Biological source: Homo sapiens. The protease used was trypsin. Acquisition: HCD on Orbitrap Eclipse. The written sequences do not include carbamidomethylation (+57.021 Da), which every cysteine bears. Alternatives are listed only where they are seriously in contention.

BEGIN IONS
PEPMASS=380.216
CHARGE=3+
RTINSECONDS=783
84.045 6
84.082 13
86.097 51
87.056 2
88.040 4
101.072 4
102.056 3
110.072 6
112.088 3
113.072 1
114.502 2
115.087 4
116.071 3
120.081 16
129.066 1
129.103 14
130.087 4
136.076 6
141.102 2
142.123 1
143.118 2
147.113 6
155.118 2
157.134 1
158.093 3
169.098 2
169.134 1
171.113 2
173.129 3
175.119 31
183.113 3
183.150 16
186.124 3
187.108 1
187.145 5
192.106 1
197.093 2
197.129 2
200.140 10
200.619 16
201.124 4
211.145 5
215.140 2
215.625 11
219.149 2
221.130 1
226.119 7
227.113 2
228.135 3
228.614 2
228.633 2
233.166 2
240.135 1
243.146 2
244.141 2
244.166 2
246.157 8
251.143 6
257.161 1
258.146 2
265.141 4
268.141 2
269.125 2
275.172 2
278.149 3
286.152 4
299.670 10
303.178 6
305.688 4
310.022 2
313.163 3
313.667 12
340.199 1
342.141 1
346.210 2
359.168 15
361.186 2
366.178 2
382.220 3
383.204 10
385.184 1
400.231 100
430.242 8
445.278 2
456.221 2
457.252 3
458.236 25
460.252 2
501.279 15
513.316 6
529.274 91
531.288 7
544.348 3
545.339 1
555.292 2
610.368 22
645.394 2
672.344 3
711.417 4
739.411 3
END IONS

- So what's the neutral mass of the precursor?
  The expression (m/z − 1.00728) × 3 evaluates to 1137.626 Da.

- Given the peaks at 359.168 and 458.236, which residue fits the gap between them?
  Subtraction gives 99.068, which matches the residue mass of valine (V) (99.068).

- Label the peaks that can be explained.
  175.119 is y1, 303.178 is y2, 400.231 is y3, 200.619 is y3²⁺, 513.316 is y4, 257.161 is y4²⁺, 610.368 is y5, 305.688 is y5²⁺, 244.141 is b2, 359.168 is b3, 458.236 is b4, 529.274 is b5, 265.141 is b5²⁺, 313.667 is b6²⁺, 739.411 is b7, 158.093 is y1-NH3, 286.152 is y2-NH3, 382.220 is y3-H2O, 383.204 is y3-NH3, 192.106 is y3-NH3²⁺, 227.113 is b2-NH3, 342.141 is b3-NH3, 430.242 is a4, 501.279 is a5, 711.417 is a7, 141.102 is internal AP-CO, 143.118 is internal VA-CO, 169.098 is internal AP, 171.113 is internal VA, 183.150 is internal PL-CO, 211.145 is internal PL, 226.119 is internal PQ, 84.045 is immonium Q-NH3, 86.097 is immonium L/I, 88.040 is immonium D, 101.072 is immonium Q, 112.088 is immonium R-NH3

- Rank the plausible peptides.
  {"SRDVAPLPQR": 0.99}

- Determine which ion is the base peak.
  The peak at m/z 400.231 comes from y3, that is, the last 3 residues (PQR), charge 1+.

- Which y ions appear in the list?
  y1, y2, y3, y4 and y5.

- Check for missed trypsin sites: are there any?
  1 missed: after R2.

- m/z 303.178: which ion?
  m/z 303.178, ion y2, the last 2 residues (QR), charge 1+.